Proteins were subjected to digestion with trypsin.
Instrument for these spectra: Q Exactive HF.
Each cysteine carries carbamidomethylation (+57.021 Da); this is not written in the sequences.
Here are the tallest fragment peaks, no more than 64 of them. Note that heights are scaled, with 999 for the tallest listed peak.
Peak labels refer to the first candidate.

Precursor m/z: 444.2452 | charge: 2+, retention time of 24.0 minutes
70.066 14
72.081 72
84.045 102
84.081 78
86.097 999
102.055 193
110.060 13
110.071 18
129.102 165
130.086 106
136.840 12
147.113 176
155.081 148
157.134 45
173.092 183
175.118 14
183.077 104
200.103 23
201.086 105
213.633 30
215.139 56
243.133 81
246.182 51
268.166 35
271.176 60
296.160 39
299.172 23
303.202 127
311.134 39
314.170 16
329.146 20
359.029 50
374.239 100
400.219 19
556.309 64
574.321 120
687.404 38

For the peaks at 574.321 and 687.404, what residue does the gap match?
Taking the difference yields 113.083, in agreement with leucine or isoleucine (L/I), residue mass 113.084.

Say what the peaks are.
y1 +K 147.11 | y2 +V 246.18 | y3 +G 303.20 | y4 +A 374.24 | y6 +EA 574.32 | y7 +L 687.40 | b2 +EA 201.09 | b3 +L 314.17 | y1-H2O 129.10 | y1-NH3 130.09 | y6-H2O 556.31 | b2-H2O 183.08 | b3-H2O 296.16 | a1 102.06 | a2 173.09 | internal AAG 200.10 | internal LE-CO 215.14 | internal LE 243.13 | internal AAGV 299.17 | internal EAAG 329.15 | imm. V 72.08 | imm. E-H2O 84.05 | imm. K-NH3 84.08 | imm. L/I 86.10

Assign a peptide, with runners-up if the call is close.
#1 EALEAAGVK (confidence 0.99)

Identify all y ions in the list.
y1, y2, y3, y4, y6 and y7.